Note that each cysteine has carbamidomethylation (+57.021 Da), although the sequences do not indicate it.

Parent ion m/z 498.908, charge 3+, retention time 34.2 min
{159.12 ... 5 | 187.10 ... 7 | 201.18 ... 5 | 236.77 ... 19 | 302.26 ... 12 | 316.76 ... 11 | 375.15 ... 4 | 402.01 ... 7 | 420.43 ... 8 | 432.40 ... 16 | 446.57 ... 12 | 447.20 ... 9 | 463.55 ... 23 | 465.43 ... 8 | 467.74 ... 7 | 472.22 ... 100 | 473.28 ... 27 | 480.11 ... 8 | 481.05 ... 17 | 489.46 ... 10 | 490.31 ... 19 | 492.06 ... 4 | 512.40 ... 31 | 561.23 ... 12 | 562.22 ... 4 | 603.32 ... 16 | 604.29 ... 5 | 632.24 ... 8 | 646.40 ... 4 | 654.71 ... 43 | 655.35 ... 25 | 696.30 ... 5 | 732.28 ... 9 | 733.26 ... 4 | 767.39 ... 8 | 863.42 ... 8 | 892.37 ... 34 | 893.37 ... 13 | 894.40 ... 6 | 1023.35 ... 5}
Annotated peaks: 375.15 -> y3, 472.22 -> y4, 236.77 -> y4++, 603.32 -> y5, 302.26 -> y5++, 732.28 -> y6, 863.42 -> y7, 432.40 -> y7++, 467.74 -> y8++, 654.71 -> y11++, 187.10 -> b2, 561.23 -> b5, 632.24 -> b6, 316.76 -> b6++, 892.37 -> b8, 446.57 -> b8++, 1023.35 -> b9, 512.40 -> b9++, 159.12 -> a2, 473.28 -> y4 iso1, 562.22 -> b5 iso1, 604.29 -> y5 iso1, 733.26 -> y6 iso1, 893.37 -> b8 iso1
Putative peptide: SVFNIAMEMPEAR
How sure: high, 99%
Modifications: none | Molecular formula: C64H103N17O20S2 | Intensity explained: 71% | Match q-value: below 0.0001 | Stretches of unproven order: S1-V2, F3-I5, E11-R13

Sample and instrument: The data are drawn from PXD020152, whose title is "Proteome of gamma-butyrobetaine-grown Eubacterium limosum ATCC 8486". The analysed material came from Eubacterium limosum. Recorded for this sample: strain: ATCC 8486; genome: CP019962.1; material: cells; treatment: gamma-butyrobetaine as growth substrate; dose: 50 mM; medium: defined anaerobic low salt medium. Digested with trypsin. Mass spectrometer: Orbitrap Fusion. MS2 resolution: low (0.5 m/z tolerance).